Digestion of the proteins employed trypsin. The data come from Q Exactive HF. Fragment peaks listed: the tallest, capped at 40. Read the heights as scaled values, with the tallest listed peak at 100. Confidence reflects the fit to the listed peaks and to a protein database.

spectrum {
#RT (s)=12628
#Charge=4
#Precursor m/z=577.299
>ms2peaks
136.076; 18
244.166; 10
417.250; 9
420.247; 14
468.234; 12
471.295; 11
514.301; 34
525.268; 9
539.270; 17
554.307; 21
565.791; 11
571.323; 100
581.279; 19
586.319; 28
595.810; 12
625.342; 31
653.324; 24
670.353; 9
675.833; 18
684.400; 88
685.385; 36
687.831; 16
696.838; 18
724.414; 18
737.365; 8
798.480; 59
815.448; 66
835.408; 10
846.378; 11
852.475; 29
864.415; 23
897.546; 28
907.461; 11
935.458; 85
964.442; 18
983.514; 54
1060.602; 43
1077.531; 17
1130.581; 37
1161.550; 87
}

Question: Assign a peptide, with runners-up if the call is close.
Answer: KKEEGGGDYLLDSVMLGPIER
Assignment confidence: 99%

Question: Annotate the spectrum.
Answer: 136.076 is imm. Y; 417.250 is y3; 514.301 is y4; 539.270 is b10++; 571.323 is y5; 595.810 is b11++; 653.324 is b12++; 684.400 is y6; 687.831 is b13-H2O++; 696.838 is b13++; 737.365 is b14-H2O++; 815.448 is y7; 964.442 is b9; 1077.531 is b10

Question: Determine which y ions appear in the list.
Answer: y3, y4, y5, y6 and y7.